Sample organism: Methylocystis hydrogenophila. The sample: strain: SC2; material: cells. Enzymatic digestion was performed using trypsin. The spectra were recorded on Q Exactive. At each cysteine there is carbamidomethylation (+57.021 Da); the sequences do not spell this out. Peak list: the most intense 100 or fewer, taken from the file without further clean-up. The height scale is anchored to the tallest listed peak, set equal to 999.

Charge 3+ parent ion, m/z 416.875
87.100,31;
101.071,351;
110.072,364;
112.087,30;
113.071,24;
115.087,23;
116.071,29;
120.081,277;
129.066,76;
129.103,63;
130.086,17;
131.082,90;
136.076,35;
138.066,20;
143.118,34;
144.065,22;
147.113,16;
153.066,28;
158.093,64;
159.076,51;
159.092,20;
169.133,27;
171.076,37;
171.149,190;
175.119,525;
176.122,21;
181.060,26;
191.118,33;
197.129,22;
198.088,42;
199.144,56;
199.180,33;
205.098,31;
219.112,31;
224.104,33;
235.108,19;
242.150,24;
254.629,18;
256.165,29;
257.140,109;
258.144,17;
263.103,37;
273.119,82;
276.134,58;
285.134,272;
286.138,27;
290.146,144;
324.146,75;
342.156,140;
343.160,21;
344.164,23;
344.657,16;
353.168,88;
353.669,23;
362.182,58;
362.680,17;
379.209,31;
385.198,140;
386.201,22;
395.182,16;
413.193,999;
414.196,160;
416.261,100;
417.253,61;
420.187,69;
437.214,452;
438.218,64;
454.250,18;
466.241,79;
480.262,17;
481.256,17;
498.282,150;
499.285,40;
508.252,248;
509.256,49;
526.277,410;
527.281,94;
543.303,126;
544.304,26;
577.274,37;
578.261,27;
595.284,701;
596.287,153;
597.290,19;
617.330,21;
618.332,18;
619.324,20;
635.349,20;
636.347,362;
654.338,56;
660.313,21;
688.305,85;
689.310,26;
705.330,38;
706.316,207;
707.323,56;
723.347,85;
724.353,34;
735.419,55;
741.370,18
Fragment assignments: 175.119 (y1 +R) | 290.146 (y2 +D) | 437.214 (y3 +F) | 219.112 (y3²⁺) | 508.252 (y4 +A) | 254.629 (y4²⁺) | 595.284 (y5 +S) | 723.347 (y6 +Q) | 285.134 (b2 +HF) | 342.156 (b3 +G) | 413.193 (b4 +A) | 526.277 (b5 +L) | 654.338 (b6 +Q) | 741.370 (b7 +S) | 158.093 (y1-NH3) | 273.119 (y2-NH3) | 420.187 (y3-NH3) | 577.274 (y5-H2O) | 578.261 (y5-NH3) | 705.330 (y6-H2O) | 706.316 (y6-NH3) | 353.168 (y6-H2O²⁺) | 324.146 (b3-H2O) | 395.182 (b4-H2O) | 362.182 (b7-H2O²⁺) | 257.140 (a2) | 385.198 (a4) | 498.282 (a5) | 129.066 (int GA) | 131.082 (int SA-CO) | 159.076 (int SA) | 205.098 (int FG) | 235.108 (int FD-CO) | 242.150 (int LQ) | 263.103 (int FD) | 276.134 (int FGA) | 101.071 (imm. Q) | 110.072 (imm. H) | 112.087 (imm. R-NH3) | 120.081 (imm. F) | 176.122 (y1 isotope) | 258.144 (a2 isotope) | 286.138 (b2 isotope) | 343.160 (b3 isotope) | 353.669 (y6-H2O²⁺ isotope) | 362.680 (b7-H2O²⁺ isotope) | 386.201 (a4 isotope) | 414.196 (b4 isotope) | 438.218 (y3 isotope) | 499.285 (a5 isotope) | 509.256 (y4 isotope) | 527.281 (b5 isotope) | 596.287 (y5 isotope) | 597.290 (y5 2nd isotope) | 707.323 (y6-NH3 isotope) | 724.353 (y6 isotope)
Best match: HFGALQSAFDR (near certain, 99%)
PTMs: none | Calculated monoisotopic mass: 1247.6047 Da | Cleavages seen: 9 of 10 | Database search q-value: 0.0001 | Measured neutral mass: 1247.603 Da | Stretches of unproven order: H1-F2
Apparently also in the isolation window: VVGLFSGR, charge 2, m/z 417.74; its peaks: 199.144 (b2) | 256.165 (b3) | 466.241 (y4) | 636.347 (y6) | 735.419 (y7)